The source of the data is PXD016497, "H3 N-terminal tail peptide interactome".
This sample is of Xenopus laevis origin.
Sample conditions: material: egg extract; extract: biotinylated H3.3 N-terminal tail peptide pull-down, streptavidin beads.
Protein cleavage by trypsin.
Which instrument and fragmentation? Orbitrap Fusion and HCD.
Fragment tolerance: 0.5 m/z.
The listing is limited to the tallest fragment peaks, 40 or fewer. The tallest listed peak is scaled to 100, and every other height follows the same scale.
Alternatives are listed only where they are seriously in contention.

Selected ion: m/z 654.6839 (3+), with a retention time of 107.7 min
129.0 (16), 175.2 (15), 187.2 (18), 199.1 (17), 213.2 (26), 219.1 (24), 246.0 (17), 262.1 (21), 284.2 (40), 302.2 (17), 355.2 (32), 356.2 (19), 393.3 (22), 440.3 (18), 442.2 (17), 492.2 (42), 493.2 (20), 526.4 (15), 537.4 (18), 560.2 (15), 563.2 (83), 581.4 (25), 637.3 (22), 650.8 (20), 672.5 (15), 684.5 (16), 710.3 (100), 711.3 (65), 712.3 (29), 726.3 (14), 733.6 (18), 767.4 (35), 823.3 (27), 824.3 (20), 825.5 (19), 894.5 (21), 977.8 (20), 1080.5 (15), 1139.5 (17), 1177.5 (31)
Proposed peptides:
- AGIETTVIPDAAIFAVMSR - very high
Modified residues: none
Calculated monoisotopic mass: 1961.0292 Da
Mass error: +0.3 ppm
From protein: Translation initiation factor eIF2B subunit beta (eif2b2.L, A0A1L8F992)
Location: 210-228
Order not fixed by the main ion series: A1-G2, I3-I8, D10-A11, V16-M17
Ion assignments:
129.0 16 b2
175.2 15 y1
187.2 18 ?
199.1 17 ?
213.2 26 ?
219.1 24 ?
246.0 17 ?
262.1 21 y2
284.2 40 ?
302.2 17 ?
355.2 32 ?
356.2 19 ?
393.3 22 b8^2 or y3
440.3 18 ?
442.2 17 b9^2
492.2 42 y4
493.2 20 ?
526.4 15 ?
537.4 18 ?
560.2 15 ?
563.2 83 y5
581.4 25 ?
637.3 22 y12-17^2 or y12-18^2
650.8 20 ?
672.5 15 ?
684.5 16 ?
710.3 100 y6
711.3 65 ?
712.3 29 ?
726.3 14 ?
733.6 18 ?
767.4 35 b8-18
823.3 27 y7
824.3 20 ?
825.5 19 ?
894.5 21 y8
977.8 20 ?
1080.5 15 y10
1139.5 17 b12
1177.5 31 y11